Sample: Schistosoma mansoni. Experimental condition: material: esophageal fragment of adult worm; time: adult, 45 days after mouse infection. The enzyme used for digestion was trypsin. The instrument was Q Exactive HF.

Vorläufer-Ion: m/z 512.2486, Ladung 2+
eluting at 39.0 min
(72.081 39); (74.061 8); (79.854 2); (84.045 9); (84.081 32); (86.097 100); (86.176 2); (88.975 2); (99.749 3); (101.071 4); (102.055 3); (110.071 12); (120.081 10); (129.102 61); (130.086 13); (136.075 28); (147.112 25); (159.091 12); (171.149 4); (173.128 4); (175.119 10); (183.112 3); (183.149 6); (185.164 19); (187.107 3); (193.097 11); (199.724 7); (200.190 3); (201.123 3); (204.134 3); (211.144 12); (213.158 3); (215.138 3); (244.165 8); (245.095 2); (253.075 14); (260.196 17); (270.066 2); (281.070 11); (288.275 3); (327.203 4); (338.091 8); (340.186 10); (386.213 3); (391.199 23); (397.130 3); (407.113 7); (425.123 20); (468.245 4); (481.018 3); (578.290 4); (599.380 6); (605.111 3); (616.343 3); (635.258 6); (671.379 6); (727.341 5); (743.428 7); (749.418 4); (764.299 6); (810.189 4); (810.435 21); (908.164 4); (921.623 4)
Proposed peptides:
1) C[+39.9949]HGSPLELK - medium
Peak identities:
m/z 84.045: imm E-H2O
m/z 84.081: imm K-NH3
m/z 86.097: imm L/I
m/z 102.055: imm E
m/z 110.071: imm H
m/z 129.102: y1-H2O
m/z 130.086: y1-NH3
m/z 147.112: y1
m/z 253.075: a2
m/z 260.196: y2
m/z 281.070: b2
m/z 338.091: b3
m/z 340.186: internal-PLE
m/z 397.130: a4
m/z 407.113: b4-H2O
m/z 425.123: b4
m/z 599.380: y5
m/z 635.258: b6
m/z 743.428: y7
m/z 764.299: b7